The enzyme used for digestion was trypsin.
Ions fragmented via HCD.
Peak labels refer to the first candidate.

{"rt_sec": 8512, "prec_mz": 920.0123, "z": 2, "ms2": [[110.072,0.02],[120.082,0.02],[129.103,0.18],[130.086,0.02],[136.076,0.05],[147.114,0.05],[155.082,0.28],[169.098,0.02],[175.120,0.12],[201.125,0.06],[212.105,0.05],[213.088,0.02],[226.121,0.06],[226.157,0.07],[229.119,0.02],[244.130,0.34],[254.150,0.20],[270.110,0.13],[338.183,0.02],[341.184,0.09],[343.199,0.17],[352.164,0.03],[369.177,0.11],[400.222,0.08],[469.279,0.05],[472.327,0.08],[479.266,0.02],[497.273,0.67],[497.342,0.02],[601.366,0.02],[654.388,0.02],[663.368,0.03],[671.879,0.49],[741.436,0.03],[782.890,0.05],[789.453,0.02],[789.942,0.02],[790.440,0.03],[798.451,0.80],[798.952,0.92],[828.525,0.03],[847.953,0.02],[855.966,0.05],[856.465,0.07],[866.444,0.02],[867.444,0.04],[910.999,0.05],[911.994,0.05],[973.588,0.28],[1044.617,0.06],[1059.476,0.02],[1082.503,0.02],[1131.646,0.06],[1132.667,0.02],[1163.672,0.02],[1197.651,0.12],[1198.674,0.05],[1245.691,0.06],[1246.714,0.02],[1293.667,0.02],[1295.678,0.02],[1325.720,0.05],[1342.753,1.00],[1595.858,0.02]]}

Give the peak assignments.
175.120 y1 +R, 472.327 y4 +ALL, 601.366 y5 +E, 973.588 y8 +PFK, 1044.617 y9 +A, 1131.646 y10 +S, 1245.691 y11 +N, 1342.753 y12 +P, 671.879 y12++, 798.451 y15++ +PGV, 855.966 y16++ +D, 244.130 b2 +KD, 341.184 b3 +P, 497.273 b5 +GV, 866.444 b9, 1325.720 y12-NH3, 663.368 y12-NH3++, 789.453 y15-H2O++, 789.942 y15-NH3++, 226.121 b2-H2O, 479.266 b5-H2O, 469.279 a5, 910.999 p-H2O++, 155.082 int PG, 169.098 int AP, 212.105 int PN, 213.088 int DP, 254.150 int PGV, 270.110 int DPG, 369.177 int DPGV, 120.082 immonium F, 790.440 y15-NH3++ 13C, 798.952 y15++ 13C, 856.465 y16++ 13C

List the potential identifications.
  KDPGVPNSAPFKEALLR (prob. 99%)

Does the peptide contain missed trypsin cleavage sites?
Missed after K1 and K12; count 2.

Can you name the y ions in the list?
y1, y4, y5, y8, y9, y10, y11, y12, y15 and y16.

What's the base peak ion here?
The peak at m/z 1342.753 comes from y12, that is, the last 12 residues (PNSAPFKEALLR), charge 1+.